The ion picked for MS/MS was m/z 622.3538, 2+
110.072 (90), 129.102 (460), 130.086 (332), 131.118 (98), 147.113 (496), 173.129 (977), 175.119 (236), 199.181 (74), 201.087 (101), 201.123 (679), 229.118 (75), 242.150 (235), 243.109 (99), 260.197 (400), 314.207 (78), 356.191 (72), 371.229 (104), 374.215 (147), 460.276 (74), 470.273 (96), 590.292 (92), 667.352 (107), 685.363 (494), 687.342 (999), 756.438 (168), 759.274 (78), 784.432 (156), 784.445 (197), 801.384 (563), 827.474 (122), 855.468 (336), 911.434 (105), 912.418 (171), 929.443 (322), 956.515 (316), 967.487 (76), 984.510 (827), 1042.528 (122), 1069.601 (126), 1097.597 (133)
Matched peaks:
- y1 +K, 147.113
- y2 +L, 260.197
- y4 +AE, 460.276
- b4, 470.273
- b6 +SQ, 685.363
- b7 +V, 784.432
- b8 +A, 855.468
- b9 +E, 984.510
- b10 +L, 1097.597
- y1-H2O, 129.102
- y1-NH3, 130.086
- y3-H2O, 371.229
- b6-H2O, 667.352
- b9-NH3, 967.487
- a7, 756.438
- a8, 827.474
- a9, 956.515
- a10, 1069.601
Candidate: RALESQVAELK, 0.99
Modified residues: none
Elemental formula: C53H94N16O18
Mass error: -0.1 ppm
Cleavages seen: 6 of 10
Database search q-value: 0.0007
Precursor neutral mass: 1242.693 Da
Order not shown by the fragments: R1-E4, S5-Q6

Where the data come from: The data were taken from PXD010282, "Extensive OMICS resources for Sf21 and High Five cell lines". Organisms in this study: Spodoptera frugiperda and Trichoplusia ni. The sample: strain: Sf21; material: cells; extract: tryptic peptides, high pH reversed-phase prefractionated; method: MaxQuant Andromeda peak list, HCD FTMS. Peptides were generated by digestion with trypsin. These are deconvoluted peaks, so an ion of higher charge, the precursor included, can appear at its 1+ m/z.